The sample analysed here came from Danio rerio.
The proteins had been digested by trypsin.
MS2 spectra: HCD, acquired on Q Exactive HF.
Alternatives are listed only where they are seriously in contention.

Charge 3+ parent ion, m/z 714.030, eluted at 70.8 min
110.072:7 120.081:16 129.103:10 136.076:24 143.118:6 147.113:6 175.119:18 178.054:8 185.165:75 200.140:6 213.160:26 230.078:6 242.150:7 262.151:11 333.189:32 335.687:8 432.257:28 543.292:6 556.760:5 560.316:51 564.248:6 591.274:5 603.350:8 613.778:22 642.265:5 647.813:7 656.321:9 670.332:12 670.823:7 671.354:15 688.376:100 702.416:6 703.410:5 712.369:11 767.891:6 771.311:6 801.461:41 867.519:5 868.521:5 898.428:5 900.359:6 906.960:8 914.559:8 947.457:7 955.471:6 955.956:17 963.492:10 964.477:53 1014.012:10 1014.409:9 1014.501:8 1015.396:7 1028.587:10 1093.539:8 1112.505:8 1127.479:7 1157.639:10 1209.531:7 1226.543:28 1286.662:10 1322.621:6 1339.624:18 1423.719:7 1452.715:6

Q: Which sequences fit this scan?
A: LVDNFQHEENLLQQVASR
P(correct): 99%

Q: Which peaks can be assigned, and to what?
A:
y1	175.119
y2	262.151
y3	333.189
y4	432.257
y5	560.316
y6	688.376
y7	801.461
y9	1028.587
y10	1157.639
y11	1286.662
y12	1423.719
y12²⁺	712.369
y15²⁺	906.960
y16²⁺	964.477
y17²⁺	1014.012
b2	213.160
b9	1112.505
b9²⁺	556.760
b10	1226.543
b10²⁺	613.778
b11	1339.624
b12	1452.715
y5-NH3	543.292
y6-NH3	671.354
y6-H2O²⁺	335.687
y13-NH3²⁺	767.891
y16-H2O²⁺	955.471
y16-NH3²⁺	955.956
b10-NH3	1209.531
a2	185.165
internal DN	230.078
internal LQ	242.150
imm(H)	110.072
imm(F)	120.081

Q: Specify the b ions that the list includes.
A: b2, b9, b10, b11 and b12.

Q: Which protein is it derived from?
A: E3 ubiquitin-protein ligase TRIP12 (trip12, F1RCR6), residues 669 to 686.